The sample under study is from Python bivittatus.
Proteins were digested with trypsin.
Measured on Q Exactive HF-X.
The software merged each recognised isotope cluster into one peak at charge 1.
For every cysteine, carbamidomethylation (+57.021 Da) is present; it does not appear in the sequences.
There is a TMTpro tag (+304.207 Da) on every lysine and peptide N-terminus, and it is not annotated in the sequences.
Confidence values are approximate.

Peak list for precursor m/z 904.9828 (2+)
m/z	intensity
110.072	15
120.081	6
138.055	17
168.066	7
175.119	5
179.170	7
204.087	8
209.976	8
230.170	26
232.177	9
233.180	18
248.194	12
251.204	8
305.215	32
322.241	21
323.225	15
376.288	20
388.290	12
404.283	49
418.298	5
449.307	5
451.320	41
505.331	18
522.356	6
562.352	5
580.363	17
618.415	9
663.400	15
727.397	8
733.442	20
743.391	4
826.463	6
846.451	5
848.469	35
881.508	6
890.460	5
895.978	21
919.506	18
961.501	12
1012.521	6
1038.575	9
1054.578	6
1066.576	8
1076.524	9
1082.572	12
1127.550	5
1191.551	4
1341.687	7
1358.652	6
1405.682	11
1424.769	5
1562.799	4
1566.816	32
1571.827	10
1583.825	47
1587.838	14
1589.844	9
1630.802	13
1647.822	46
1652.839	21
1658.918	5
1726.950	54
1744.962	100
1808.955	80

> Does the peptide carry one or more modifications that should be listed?
Yes. To be listed: dioxidation on M8.

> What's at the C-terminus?
Lysine [K].

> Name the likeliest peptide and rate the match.
VTLDDAFM[Dioxidation]EK - 90%

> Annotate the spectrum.
y1 = 451.320, y2 = 580.363, y3 = 743.391, y4 = 890.460, y5 = 961.501, y6 = 1076.524, y7 = 1191.551, y9 = 1405.682, b1 = 404.283, b2 = 505.331, b3 = 618.415, b4 = 733.442, b5 = 848.469, b6 = 919.506, b7 = 1066.576, b9 = 1358.652, y2-H2O = 562.352, a1 = 376.288, a7 = 1038.575, p-H2O++ = 895.978, p = 1808.955, immonium F = 120.081, intact tag = 305.215

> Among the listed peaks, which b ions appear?
b1, b2, b3, b4, b5, b6, b7 and b9.

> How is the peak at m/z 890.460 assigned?
The peak at m/z 890.460 is the ion y4, which here means the last 4 residues (FMEK), charge 1+.